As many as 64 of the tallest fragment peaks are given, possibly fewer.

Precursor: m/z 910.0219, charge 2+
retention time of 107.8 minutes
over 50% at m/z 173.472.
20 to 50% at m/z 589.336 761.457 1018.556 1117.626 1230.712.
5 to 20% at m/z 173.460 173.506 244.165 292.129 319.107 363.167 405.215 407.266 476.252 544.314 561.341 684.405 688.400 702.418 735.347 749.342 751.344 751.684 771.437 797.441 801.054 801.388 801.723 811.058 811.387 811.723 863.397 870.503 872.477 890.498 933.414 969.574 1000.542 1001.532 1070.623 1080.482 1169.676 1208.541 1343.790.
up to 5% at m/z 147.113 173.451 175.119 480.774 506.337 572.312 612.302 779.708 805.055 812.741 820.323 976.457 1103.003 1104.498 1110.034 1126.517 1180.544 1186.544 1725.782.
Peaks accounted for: 147.11 = y1 +K; 407.27 = y3 +FI; 506.34 = y4 +V; 761.46 = y7 +PSA; 890.50 = y8 +E; 1018.56 = y9 +Q; 1117.63 = y10 +V; 1230.71 = y11 +L; 1343.79 = y12 +L; 476.25 = b4; 589.34 = b5 +L; 702.42 = b6 +L; 1000.54 = y9-H2O; 1001.53 = y9-NH3; 572.31 = b5-NH3; 684.41 = b6-H2O; 561.34 = a5; 363.17 = internal-AYQ; 405.22 = internal-YQL
Potential peptides:
* IAYQLLVQEPSAVFIK (prob. 0.99)
Molecular formula: C87H139N19O23
Bond coverage: 9 of 15
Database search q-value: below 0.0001
Order taken from the database: I1-Q4, P10-A12, F14-I15

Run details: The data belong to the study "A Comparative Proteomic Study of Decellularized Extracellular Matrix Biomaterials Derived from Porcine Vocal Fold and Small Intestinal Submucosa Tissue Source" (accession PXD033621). The sample was sourced from Sus scrofa. The sample: material: vocal fold; treatment: native (not decellularized). The peptides result from digestion with trypsin. Source instrument: Orbitrap Fusion.